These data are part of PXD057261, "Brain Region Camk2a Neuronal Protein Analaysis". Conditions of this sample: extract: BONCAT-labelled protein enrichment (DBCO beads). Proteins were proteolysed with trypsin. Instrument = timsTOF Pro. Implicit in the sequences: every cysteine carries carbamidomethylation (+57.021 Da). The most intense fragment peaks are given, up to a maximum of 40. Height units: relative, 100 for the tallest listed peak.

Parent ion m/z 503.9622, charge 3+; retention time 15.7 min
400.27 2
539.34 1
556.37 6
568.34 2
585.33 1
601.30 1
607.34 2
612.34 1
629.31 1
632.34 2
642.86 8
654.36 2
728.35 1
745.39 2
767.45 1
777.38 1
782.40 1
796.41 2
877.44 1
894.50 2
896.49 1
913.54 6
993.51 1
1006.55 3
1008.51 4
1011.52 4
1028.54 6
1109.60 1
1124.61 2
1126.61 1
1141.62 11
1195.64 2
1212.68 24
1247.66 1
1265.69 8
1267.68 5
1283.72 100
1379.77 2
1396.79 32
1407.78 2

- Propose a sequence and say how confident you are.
  LLAAIDEIDRPKR 0.99

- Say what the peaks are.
  400.27 y3
556.37 y4
1028.54 y8
1141.62 y9
1212.68 y10
1283.72 y11
1396.79 y12
539.34 y4-NH3
654.36 y5-NH3
767.45 y6-NH3
896.49 y7-NH3
1011.52 y8-NH3
1124.61 y9-NH3
1195.64 y10-NH3
1265.69 y11-H2O
1379.77 y12-NH3

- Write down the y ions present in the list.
  y3, y4, y8, y9, y10, y11 and y12.

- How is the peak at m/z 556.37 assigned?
  m/z 556.37 is assigned as y4, that is, the last 4 residues (RPKR), charge 1+.

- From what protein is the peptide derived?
  Syndetin (Vps50, Q8CI71), residues 952 to 964.